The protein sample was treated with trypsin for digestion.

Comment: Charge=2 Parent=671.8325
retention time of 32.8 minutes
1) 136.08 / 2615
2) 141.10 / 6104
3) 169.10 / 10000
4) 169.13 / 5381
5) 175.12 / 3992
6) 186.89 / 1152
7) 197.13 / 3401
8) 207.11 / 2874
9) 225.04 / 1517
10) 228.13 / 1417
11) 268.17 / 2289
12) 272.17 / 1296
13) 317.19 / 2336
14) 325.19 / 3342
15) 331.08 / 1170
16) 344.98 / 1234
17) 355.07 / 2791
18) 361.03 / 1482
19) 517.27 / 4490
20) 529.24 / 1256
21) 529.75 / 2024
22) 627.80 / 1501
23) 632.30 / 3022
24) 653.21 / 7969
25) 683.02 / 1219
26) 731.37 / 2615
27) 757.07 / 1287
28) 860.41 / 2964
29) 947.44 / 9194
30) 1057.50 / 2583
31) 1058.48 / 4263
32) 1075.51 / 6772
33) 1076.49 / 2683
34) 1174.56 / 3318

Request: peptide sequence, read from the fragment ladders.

The precursor ion at m/z 671.8325 carries charge 2+, so its neutral mass is 1341.650 Da.

y ions, from the C-terminus, starting at water plus a proton (19.018):
y1 175.12: +156.10 = R
y3 317.19: +142.07 = maybe A + A
y5 517.27: +200.08 = perhaps A + E, or C + P (order unknown)
y6 632.30: +115.03 = D
y7 731.37: +99.07 = V
y8 860.41: +129.04 = E
y9 947.44: +87.03 = S
y10 1075.51: +128.07 = Q
y11 1174.56: +99.05 = V
Delta (MH+ - last y): 168.10 = perhaps A + P (order unknown)

b series, read from the N-terminus, beginning at a proton (1.007):
b2 169.10: +168.09 = perhaps A + P (order unknown)
b3 268.17: +99.07 = V

Reading, N- to C-terminus: <168.09>VQSEVD<200.08><142.07>R (unresolved stretches are given as masses).

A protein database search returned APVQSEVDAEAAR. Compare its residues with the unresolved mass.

168.09 Da is AP, whose residues add up to 168.090.
200.08 Da is AE, whose residues add up to 200.080.
142.07 Da is AA, whose residues add up to 142.074.
Peptide mass: 1341.652 Da (calculated).

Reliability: confident, 99%
Fragment ions:
175.12	y1+
317.19	y3+
517.27	y5+
632.30	y6+
731.37	y7+
860.41	y8+
947.44	y9+
1075.51	y10+
1174.56	y11+
169.10	b2+
268.17	b3+
1057.50	y10-H2O+
1058.48	y10-NH3+
529.24	y10-H2O++
627.80	y12-NH3++
141.10	a2+
169.13	int. PV-CO
197.13	int. PV
228.13	int. VQ
325.19	int. PVQ